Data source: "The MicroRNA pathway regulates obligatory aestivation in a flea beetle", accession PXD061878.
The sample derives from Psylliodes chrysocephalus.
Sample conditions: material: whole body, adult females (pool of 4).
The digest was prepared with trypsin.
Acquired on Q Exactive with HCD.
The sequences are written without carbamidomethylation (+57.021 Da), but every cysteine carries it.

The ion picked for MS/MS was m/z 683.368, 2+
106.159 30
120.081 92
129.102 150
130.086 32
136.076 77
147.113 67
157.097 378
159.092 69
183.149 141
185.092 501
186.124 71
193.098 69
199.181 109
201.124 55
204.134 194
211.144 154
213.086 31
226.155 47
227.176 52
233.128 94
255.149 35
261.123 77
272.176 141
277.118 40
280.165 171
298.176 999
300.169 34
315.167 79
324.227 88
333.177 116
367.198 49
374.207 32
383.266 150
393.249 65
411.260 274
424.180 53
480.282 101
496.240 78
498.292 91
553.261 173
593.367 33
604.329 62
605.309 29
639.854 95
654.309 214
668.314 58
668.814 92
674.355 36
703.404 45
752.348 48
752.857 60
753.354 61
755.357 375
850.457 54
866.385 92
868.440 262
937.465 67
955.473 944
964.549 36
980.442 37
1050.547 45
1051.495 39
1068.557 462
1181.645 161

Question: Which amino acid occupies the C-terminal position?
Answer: Lysine (K)

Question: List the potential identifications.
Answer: SPLLSLTTGYEGK [confident]

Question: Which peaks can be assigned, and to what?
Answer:
147.113	y(1)
204.134	y(2)
333.177	y(3)
496.240	y(4)
553.261	y(5)
654.309	y(6)
755.357	y(7)
868.440	y(8)
955.473	y(9)
1068.557	y(10)
1181.645	y(11)
639.854	y(12)^2
185.092	b(2)
298.176	b(3)
411.260	b(4)
498.292	b(5)
129.102	y(1)-H2O
130.086	y(1)-NH3
186.124	y(2)-H2O
315.167	y(3)-H2O
937.465	y(9)-H2O
1050.547	y(10)-H2O
280.165	b(3)-H2O
393.249	b(4)-H2O
480.282	b(5)-H2O
593.367	b(6)-H2O
157.097	a(2)
383.266	a(4)
674.355	parent-H2O^2
183.149	PL-CO internal
199.181	LL-CO internal
201.124	LS internal
211.144	PL internal
227.176	LL internal
324.227	PLL internal
136.076	imm Y

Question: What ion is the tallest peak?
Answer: That peak, m/z 298.176, is b(3): the first 3 residues (SPL), charge 1+.

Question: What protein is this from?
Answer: Vitellogenin (PSYICH_LOCUS4159, A0A9P0GA57), residues 400 to 412.